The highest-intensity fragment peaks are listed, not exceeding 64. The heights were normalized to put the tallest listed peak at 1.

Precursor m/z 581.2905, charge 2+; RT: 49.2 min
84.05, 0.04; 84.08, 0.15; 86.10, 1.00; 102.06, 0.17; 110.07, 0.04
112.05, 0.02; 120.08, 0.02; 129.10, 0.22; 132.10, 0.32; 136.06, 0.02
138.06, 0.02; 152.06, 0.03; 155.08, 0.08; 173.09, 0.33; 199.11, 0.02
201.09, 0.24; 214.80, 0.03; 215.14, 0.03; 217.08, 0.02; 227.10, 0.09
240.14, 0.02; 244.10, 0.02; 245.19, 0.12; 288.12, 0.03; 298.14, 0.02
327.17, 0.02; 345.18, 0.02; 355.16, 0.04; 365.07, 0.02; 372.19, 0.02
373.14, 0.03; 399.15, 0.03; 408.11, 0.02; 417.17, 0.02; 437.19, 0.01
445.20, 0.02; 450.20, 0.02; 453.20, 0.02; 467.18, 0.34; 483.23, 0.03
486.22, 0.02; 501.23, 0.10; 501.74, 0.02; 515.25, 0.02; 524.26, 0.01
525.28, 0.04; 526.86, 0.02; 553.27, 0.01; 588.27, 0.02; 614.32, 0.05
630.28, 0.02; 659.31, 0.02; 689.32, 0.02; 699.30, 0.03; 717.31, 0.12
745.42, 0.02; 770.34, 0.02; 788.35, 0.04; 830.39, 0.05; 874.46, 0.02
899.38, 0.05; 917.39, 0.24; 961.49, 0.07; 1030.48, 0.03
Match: AESEKGGEELL [confident, 99%]
Modifications: none; Calculated mass: 1160.5561 Da; Cleavages seen: 7 of 10; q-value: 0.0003; Order not shown by the fragments: A1-E2, K5-G7
Matched peaks:
84.05  Imm-E-H2O
84.08  Imm-K-NH3
86.10  Imm-L/I
102.06  Imm-E
132.10  y1+
173.09  a2+
201.09  b2+
217.08  ES internal
244.10  GGE internal
245.19  y2+
288.12  b3+
327.17  SEK-H2O internal
345.18  SEK internal
372.19  EKGG internal
373.14  GGEE internal
399.15  b4-H2O+
417.17  b4+
450.20  b9-H2O++
659.31  b7+
745.42  y7+
770.34  b8-H2O+
788.35  b8+
874.46  y8+
899.38  b9-H2O+
917.39  b9+
961.49  y9+
1030.48  b10+

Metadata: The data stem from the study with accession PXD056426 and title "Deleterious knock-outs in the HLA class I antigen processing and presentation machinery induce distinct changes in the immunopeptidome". Species sampled: Homo sapiens. Sample details: strain: HAP1; material: cultured cells; extract: HLA class I immunopeptides (W6/32 immunoprecipitation). A protease was not used on the sample before the peptides were measured. Instrument: Q Exactive HF, HCD.